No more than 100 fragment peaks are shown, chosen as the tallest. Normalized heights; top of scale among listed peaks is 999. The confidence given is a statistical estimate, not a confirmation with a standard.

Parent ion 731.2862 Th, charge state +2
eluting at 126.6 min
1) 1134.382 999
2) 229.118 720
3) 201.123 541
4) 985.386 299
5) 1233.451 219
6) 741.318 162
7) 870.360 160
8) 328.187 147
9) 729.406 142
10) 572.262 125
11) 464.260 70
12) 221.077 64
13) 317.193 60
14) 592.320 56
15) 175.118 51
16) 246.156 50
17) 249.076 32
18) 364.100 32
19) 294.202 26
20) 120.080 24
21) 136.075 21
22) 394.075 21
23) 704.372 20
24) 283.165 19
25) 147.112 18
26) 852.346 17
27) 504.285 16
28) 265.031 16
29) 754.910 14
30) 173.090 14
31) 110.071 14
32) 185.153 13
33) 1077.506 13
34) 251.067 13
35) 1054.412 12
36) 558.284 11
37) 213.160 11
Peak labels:
mz,ion
1134.382,y9
229.118,b2
201.123,a2
985.386,y8
1233.451,y10
741.318,y6
870.360,y7
328.187,b3
464.260,y4
317.193,y3
592.320,y5
175.118,y1
246.156,y2
364.100,internal VC[Methylthio]D
120.080,immonium F
394.075,internal C[Methylthio]DE
852.346,y7-H2O
265.031,internal C[Methylthio]D
213.160,internal LV
Best match: DLVC[Methylthio]DEC[Methylthio]QFAAR, probability 0.99
Elemental formula: C58H92N16O20S4
Precursor error: +1.5 ppm
Intensity explained: 86%
Bonds covered: 10 of 11
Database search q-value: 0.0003
Protein match: Saposin B-type domain-containing protein (HPBE_LOCUS27080, A0A183GWL0)
Position in protein: 3-14
Taxon: Heligmosomoides polygyrus
Measured neutral mass: 1460.558 Da
Order not shown by the fragments: D1-L2

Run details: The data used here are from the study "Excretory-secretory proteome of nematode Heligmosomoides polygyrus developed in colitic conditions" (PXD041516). Taxonomy: Heligmosomoides polygyrus bakeri. Experimental condition: material: excretory-secretory products; time: L4 stage (6 days post infection). The proteins were cleaved with trypsin. What were the spectra measured on? LTQ Orbitrap Elite.